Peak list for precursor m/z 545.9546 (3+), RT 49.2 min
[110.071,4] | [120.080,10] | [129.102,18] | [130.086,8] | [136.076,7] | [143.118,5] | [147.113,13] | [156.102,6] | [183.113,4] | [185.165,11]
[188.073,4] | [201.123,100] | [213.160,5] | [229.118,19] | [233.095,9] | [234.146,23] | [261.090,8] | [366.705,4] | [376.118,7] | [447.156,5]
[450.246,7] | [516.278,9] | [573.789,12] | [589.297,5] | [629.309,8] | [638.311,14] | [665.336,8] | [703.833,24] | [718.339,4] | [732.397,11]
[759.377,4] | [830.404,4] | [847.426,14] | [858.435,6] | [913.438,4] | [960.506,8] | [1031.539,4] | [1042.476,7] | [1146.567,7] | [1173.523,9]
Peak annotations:
450.246	y4+
665.336	y6+
759.377	b6+
858.435	b7+
120.080	Imm-F
Sequence: KLEQEMVLSQAFGR
Match confidence: high
Precursor error: -1.9 ppm | Intensity explained: 8% | Bonds covered: 4 of 13 | Observed mass: 1634.842 Da | Residues the ladder does not order: K1-M6, S9-Q10, A11-R14
Probable second peptide in the scan: DIMEDAIDNRLDSK (3+, m/z 545.59): y1+ 147.113, b2+ 229.118, y2+ 234.146, y6+ 732.397, y7+ 847.426, y8+ 960.506, b10+ 1173.523

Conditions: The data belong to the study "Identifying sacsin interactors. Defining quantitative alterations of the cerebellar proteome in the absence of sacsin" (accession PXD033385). Species in the dataset: Homo sapiens and Mus musculus. The sample: strain: C57BL/6; material: cerebellum; genotype: wild type; extract: whole tissue lysate (8 M urea); method: Orbitrap Exploris 480. The enzyme used for digestion was trypsin. These are HCD spectra.